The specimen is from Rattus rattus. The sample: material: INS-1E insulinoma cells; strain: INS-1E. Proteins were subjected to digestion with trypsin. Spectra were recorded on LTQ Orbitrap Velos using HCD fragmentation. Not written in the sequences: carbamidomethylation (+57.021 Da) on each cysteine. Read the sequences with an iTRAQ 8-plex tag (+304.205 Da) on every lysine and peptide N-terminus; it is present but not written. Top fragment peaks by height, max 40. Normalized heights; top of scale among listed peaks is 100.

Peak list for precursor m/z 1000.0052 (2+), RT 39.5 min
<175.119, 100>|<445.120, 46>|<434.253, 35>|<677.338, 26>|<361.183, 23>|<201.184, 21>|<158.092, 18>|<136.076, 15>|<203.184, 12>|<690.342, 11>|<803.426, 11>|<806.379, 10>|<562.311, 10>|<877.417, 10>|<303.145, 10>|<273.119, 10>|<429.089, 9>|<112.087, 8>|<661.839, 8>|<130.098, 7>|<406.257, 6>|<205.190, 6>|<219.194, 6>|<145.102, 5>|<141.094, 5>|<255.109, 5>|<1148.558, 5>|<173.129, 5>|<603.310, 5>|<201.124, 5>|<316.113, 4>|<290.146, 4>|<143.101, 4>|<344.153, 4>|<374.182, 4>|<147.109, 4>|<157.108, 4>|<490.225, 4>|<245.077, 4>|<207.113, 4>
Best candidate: EQDEAYRLSLEADR (confidence 0.99)
Chemical formula: C77[13C]7H135N24[15N]O31
Calculated mass: 1997.9961 Da
Share of listed intensity explained: 69%
Neutral mass: 1997.996 Da
Marked peaks: 112.087 R-NH3 immonium, 136.076 Y immonium, 157.108 y1-H2O, 158.092 y1-NH3, 173.129 internal LS-CO, 175.119 y1, 201.124 internal LS, 245.077 internal DE, 273.119 y2-NH3, 290.146 y2, 316.113 internal DEA, 344.153 y3-NH3, 361.183 y3, 406.257 a1, 434.253 b1, 490.225 y4, 562.311 b2, 603.310 y5, 661.839 y11++, 677.338 b3, 690.342 y6, 803.426 y7, 806.379 b4, 877.417 b5